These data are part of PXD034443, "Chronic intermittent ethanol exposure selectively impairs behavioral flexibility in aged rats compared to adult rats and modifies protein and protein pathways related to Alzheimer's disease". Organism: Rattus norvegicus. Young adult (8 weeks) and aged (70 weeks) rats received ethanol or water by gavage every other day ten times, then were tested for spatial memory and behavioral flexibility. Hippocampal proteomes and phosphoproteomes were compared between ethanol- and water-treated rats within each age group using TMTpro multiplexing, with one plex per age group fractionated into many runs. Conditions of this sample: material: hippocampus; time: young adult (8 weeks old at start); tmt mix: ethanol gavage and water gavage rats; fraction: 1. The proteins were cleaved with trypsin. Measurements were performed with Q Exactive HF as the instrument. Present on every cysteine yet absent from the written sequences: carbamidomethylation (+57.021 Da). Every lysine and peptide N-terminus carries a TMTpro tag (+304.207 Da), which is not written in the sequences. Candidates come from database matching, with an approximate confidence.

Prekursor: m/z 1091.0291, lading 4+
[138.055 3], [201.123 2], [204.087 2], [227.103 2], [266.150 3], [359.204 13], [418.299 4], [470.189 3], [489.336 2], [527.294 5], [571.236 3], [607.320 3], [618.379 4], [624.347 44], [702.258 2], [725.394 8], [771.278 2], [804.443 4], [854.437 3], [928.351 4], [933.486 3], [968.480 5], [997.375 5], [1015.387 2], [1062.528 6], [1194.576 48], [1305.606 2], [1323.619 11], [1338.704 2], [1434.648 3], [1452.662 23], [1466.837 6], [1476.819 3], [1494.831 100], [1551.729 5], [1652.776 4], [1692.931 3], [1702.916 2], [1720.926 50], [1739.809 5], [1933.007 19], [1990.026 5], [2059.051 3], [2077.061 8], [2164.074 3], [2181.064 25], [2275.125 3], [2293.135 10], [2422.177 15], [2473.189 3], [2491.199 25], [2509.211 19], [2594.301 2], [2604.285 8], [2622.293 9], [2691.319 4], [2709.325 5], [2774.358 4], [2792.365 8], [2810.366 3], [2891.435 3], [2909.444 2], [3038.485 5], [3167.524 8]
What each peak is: 201.123 = SI internal; 227.103 = PE internal; 266.150 = PPA internal; 359.204 = y3; 418.299 = b1; 470.189 = EPEN internal; 489.336 = b2; 527.294 = y5; 571.236 = PENET internal; 607.320 = y6-NH3; 618.379 = b3; 624.347 = y6; 725.394 = y7; 804.443 = b5; 854.437 = y8; 933.486 = b6; 968.480 = y9; 1062.528 = b7; 1194.576 = y11; 1305.606 = y12-H2O; 1323.619 = y12; 1434.648 = y13-H2O; 1452.662 = y13; 1466.837 = a8; 1476.819 = b8-H2O; 1494.831 = b8; 1551.729 = y14; 1652.776 = y15; 1692.931 = a10; 1702.916 = b10-H2O; 1720.926 = b10; 1739.809 = y16; 1933.007 = b12; 1990.026 = b13; 2059.051 = b14-H2O; 2077.061 = b14; 2164.074 = b15; 2181.064 = precursor 2+; 2275.125 = b16-H2O; 2293.135 = b16; 2422.177 = b17; 2491.199 = b18-H2O; 2509.211 = b18; 2594.301 = a19; 2604.285 = b19-H2O; 2622.293 = b19; 2691.319 = b20-H2O; 2709.325 = b20; 2792.365 = b21-H2O; 2810.366 = b21; 2891.435 = b22-H2O; 2909.444 = b22; 3038.485 = b23; 3167.524 = b24
Match: LAEGEEEKPEPDGSSEESISTVEEPENETPPAPSR
Probability correct: 99%
Could also be: -
Calculated monoisotopic mass: 4360.0851 Da | Mass error: +0.5 ppm | Intensity explained: 95% | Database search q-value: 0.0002 | Taxon: Rattus norvegicus | Order taken from the database: G4-E5, P9-E10, P11-D12, P25-E26, P31-A32, P33-R35